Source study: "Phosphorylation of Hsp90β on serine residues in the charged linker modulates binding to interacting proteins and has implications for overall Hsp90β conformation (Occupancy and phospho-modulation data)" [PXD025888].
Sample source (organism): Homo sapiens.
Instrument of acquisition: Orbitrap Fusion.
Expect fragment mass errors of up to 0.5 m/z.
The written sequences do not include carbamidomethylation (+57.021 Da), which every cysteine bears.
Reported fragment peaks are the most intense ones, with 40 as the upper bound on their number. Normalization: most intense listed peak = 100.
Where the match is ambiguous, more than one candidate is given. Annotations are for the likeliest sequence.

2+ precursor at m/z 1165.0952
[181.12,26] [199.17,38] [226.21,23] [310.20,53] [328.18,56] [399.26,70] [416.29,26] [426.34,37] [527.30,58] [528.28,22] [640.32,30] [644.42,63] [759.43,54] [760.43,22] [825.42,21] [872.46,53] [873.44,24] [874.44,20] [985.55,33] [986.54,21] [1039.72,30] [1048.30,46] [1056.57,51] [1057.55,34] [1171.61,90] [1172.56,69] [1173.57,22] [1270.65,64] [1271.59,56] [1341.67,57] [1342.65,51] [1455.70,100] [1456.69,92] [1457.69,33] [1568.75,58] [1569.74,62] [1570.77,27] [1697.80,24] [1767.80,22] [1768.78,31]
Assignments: 226.21 y2 | 426.34 y4 | 644.42 y6 | 759.43 y7 | 760.43 y7 M+1 | 872.46 y8 | 873.44 y8 M+1 | 874.44 b8 | 985.55 y9 | 986.54 y9 M+1 | 1048.30 y20^2 | 1056.57 y10 | 1057.55 y10 M+1 | 1171.61 y11 | 1172.56 y11 M+1 | 1270.65 y12 | 1271.59 y12 M+1 | 1341.67 y13 | 1342.65 y13 M+1 | 1455.70 y14 | 1456.69 y14 M+1 | 1568.75 y15 | 1569.74 y15 M+1 | 1767.80 y17
First choice: YAPTEAQLNAVDALIDSMSLAK[Label:13C(6)15N(2)] (secure)
Molecular formula: C95[13C]6H165N23[15N]2O35S | Precursor error: -0.2 ppm | Intensity explained: 68% | Cleavages seen: 14 of 21 | From protein: X-ray repair cross-complementing protein 5 (XRCC5, P13010) | Residues: 444-465 | Protein's organism: Homo sapiens | Precursor neutral mass: 2328.176 Da